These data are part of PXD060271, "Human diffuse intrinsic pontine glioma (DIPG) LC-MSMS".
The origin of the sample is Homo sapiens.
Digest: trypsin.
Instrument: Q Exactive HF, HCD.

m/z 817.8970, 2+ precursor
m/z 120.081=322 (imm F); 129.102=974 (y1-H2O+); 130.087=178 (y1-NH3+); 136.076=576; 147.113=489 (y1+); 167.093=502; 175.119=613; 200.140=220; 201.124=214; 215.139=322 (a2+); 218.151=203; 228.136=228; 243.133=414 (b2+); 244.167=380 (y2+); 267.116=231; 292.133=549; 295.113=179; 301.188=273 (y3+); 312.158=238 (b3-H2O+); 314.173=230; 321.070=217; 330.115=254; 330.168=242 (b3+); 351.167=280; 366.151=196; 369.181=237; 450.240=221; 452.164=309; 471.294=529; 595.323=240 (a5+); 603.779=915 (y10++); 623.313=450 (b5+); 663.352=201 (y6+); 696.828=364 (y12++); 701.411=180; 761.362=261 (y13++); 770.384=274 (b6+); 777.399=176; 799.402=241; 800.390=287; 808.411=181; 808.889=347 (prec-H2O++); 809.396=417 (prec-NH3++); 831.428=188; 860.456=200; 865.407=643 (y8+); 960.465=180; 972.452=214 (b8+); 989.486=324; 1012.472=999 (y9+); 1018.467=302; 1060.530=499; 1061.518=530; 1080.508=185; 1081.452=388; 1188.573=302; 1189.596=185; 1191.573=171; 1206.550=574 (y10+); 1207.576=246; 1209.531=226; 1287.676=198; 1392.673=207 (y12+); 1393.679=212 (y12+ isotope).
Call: IESVH(+57.02)FSDQFSGPK
Certainty: 90%
Chemical formula: C73H107N19O24 | Theoretical neutral mass: 1633.7736 Da | Mass error: +3.6 ppm | Share of listed intensity explained: 48% | Protein: PAT complex subunit CCDC47 (CCDC47, Q96A33) | Precursor neutral mass: 1633.779 Da | Order not fixed by the main ion series: S7-D8, Q9-S11